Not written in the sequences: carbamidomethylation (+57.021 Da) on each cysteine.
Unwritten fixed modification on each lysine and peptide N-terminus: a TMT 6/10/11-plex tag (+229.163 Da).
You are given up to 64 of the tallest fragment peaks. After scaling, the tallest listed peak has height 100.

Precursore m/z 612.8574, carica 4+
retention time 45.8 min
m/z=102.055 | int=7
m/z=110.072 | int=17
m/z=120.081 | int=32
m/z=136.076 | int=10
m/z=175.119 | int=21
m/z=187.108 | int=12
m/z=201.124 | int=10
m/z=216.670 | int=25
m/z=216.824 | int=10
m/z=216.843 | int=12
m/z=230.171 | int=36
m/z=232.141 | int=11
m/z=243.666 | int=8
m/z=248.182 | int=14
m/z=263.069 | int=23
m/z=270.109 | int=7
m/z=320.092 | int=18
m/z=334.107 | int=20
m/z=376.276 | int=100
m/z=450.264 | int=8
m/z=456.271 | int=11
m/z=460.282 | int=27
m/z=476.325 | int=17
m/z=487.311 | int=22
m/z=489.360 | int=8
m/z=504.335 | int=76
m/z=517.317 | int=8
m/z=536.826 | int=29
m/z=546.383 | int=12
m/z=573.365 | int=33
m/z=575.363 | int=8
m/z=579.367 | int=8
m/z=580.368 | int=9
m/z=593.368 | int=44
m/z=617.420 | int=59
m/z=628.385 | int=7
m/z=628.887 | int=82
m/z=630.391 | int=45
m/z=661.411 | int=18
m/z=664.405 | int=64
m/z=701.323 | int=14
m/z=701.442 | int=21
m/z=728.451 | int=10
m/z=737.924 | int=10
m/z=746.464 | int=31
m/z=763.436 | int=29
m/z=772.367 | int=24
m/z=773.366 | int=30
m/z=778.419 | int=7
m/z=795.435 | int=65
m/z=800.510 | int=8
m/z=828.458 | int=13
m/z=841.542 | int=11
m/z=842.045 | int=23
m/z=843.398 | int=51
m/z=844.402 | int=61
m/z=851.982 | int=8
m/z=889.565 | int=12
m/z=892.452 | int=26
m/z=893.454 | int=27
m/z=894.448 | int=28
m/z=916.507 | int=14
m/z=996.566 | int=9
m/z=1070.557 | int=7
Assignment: KELENLAAM(ox)DLELQK
Estimated confidence: 0.99
Formula: C99[13C]12H189N22[15N]3O33S; Monoisotopic mass: 2447.3914 Da; Precursor error: +3.7 ppm; Backbone bonds with an ion: 10 of 14; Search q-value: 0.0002; Protein: Secretogranin-1 (Chgb, O35314); Species: Rattus norvegicus; Stretches of unproven order: K1-N5
Interpreted peaks:
102.06	immonium E
230.17	tag ion
263.07	int. M(ox)D
334.11	int. AM(ox)D
376.28	y1
487.31	y2-NH3
504.34	y2
536.83	b5(2+)
593.37	b6(2+)
617.42	y3
628.89	b7(2+)
664.41	b8(2+)
728.45	y4-H2O
737.92	b9(2+)
746.46	y4
795.44	b10(2+)
841.54	y5-H2O
851.98	b11(2+)
916.51	b12(2+)
Another precursor seems to contribute: MVIGM(ox)DVAASEFYR (3+, m/z 611.97): y1 175.12, b2 460.28, b3 573.37, b4 630.39, y5 701.32, y6 772.37, y7 843.40, b6 892.45

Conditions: Species: Rattus norvegicus. Sample conditions: material: adenohypophysis; multiplexed conditions: negative control and GnRH (gonadorelin) treated. Peptides were produced with trypsin as the protease. These are HCD spectra acquired on Q Exactive HF.